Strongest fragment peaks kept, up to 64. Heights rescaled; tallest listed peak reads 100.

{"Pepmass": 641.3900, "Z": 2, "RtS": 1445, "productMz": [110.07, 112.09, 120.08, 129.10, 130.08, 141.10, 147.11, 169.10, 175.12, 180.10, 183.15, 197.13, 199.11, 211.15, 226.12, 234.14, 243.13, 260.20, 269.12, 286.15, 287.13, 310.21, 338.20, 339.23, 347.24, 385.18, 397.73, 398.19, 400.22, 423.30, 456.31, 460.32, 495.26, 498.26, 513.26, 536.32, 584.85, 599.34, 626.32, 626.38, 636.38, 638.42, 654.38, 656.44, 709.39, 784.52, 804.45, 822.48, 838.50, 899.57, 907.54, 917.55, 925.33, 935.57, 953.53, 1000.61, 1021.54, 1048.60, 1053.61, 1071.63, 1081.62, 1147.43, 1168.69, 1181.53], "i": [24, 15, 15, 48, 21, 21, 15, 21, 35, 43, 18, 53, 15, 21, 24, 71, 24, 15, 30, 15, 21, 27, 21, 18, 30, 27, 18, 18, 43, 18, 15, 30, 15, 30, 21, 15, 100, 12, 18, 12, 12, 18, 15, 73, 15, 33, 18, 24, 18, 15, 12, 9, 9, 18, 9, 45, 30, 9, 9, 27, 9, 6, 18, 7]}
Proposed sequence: LPATDKPVLLSK
Est. probability: 0.99
Close rivals: none
Modifications: none
Molecular formula: C59H104N14O17
Monoisotopic mass: 1280.7704 Da
Error: -3.9 ppm
Explained intensity: 45%
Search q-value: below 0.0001
Precursor neutral mass: 1280.765 Da
Order not fixed by the main ion series: P7-V8
Peak labels: y1-H2O (129.10) | y1-NH3 (130.08) | y1 (147.11) | y2 (234.14) | PVL internal (310.21) | PVLL internal (423.30) | y4 (460.32) | b5 (498.26) | y10²⁺ (536.32) | y11²⁺ (584.85) | y6-H2O (638.42) | y6 (656.44) | y7 (784.52) | b8-H2O (804.45) | b8 (822.48) | y8 (899.57) | b9-H2O (917.55) | b9 (935.57) | y9 (1000.61) | y10-H2O (1053.61) | y10 (1071.63) | y11 (1168.69)

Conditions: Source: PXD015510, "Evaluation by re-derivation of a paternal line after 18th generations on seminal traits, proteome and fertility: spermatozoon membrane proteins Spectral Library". The biological material was derived from Oryctolagus cuniculus cuniculus. Pooled sperm membrane protein extracts resolved by 1D SDS-PAGE, 5 gel slices in-gel trypsin digested; nanoLC C18 30-min gradient on TripleTOF 5600, data-dependent acquisition for SWATH spectral library. Sample conditions: strain: paternal line R; material: spermatozoa. enzyme=trypsin. The mass spectrometer was TripleTOF 5600.